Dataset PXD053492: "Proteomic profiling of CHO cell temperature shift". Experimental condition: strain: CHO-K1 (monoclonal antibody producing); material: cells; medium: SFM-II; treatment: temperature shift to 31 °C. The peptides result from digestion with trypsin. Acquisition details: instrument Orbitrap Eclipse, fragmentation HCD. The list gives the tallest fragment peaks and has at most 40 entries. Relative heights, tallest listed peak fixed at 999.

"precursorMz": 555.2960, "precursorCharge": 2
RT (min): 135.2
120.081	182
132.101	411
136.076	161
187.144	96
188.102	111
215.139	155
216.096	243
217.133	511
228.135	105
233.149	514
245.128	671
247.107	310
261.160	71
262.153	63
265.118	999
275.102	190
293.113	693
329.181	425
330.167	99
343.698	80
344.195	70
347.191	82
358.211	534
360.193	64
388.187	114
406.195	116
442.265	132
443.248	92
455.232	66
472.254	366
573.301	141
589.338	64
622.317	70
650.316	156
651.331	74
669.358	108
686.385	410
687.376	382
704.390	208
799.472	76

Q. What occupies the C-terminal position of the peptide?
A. L/I = leucine or isoleucine.

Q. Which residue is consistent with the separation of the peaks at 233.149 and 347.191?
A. Peak-to-peak difference 114.042; matches asparagine (N), residue mass 114.043.

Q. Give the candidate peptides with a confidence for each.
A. EYLPFLNTL
P(correct): 99%

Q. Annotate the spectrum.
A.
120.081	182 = imm. F
132.101	411 = y1+
136.076	161 = imm. Y
187.144	96 = ?
188.102	111 = int NT-CO
215.139	155 = y2-H2O+
216.096	243 = int NT
217.133	511 = int PF-CO
228.135	105 = int LN
233.149	514 = y2+
245.128	671 = int PF
247.107	310 = ?
261.160	71 = int FL
262.153	63 = ?
265.118	999 = a2+
275.102	190 = b2-H2O+
293.113	693 = b2+
329.181	425 = y3-H2O+
330.167	99 = y3-NH3+
343.698	80 = ?
344.195	70 = ?
347.191	82 = y3+
358.211	534 = int LPF
360.193	64 = ?
388.187	114 = b3-H2O+
406.195	116 = b3+
442.265	132 = y4-H2O+
443.248	92 = y4-NH3+
455.232	66 = ?
472.254	366 = int PFLN
573.301	141 = int PFLNT
589.338	64 = y5-H2O+
622.317	70 = a5+
650.316	156 = b5+
651.331	74 = ?
669.358	108 = ?
686.385	410 = y6-H2O+
687.376	382 = ?
704.390	208 = y6+
799.472	76 = y7-H2O+

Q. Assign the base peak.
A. The ion a2+ accounts for m/z 265.118: the first 2 residues (EY), charge 1+, minus CO.

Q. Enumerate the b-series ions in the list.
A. b2, b3 and b5.

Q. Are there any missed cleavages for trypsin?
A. The peptide contains none.